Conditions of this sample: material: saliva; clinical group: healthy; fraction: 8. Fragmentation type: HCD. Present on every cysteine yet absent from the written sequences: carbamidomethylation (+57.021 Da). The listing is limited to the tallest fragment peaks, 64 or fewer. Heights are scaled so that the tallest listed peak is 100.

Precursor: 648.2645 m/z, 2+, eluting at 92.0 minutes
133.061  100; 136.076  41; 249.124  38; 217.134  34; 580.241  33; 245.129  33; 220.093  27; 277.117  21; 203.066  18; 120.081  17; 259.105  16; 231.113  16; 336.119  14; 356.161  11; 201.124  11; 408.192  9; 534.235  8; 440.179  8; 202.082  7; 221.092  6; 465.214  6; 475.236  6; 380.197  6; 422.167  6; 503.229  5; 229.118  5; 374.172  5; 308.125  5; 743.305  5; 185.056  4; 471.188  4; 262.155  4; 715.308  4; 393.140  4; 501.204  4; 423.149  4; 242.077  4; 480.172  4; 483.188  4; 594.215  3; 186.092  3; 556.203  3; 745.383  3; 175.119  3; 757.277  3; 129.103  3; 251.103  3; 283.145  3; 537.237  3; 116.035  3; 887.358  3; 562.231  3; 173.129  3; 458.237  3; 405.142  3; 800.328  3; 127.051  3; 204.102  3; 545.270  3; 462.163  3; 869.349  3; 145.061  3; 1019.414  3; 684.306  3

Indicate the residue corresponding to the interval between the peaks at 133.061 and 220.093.
It works out to 87.032, which fits serine (S) (residue mass 87.032).

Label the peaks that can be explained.
133.061 (y1 +N), 220.093 (y2 +S), 440.179 (y4 +YG), 277.117 (b2 +EF), 374.172 (b3 +P), 684.306 (b5 +FY), 1019.414 (b8 +GDY), 116.035 (y1-NH3), 202.082 (y2-H2O), 203.066 (y2-NH3), 422.167 (y4-H2O), 423.149 (y4-NH3), 594.215 (y6-H2O), 757.277 (y7-H2O), 259.105 (b2-H2O), 356.161 (b3-H2O), 503.229 (b4-H2O), 249.124 (a2), 127.051 (int(GS-H2O)), 145.061 (int(GS)), 217.134 (int(FP-CO)), 221.092 (int(YG)), 245.129 (int(FP)), 308.125 (int(YGS)), 336.119 (int(YGD)), 393.140 (int(GDYG)), 408.192 (int(PFY)), 465.214 (int(PFYG)), 483.188 (int(FYGD)), 580.241 (int(PFYGD)), 743.305 (int(PFYGDY)), 120.081 (imm(F)), 136.076 (imm(Y))

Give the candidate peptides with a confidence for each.
* EFPFYGDYGSN | 0.99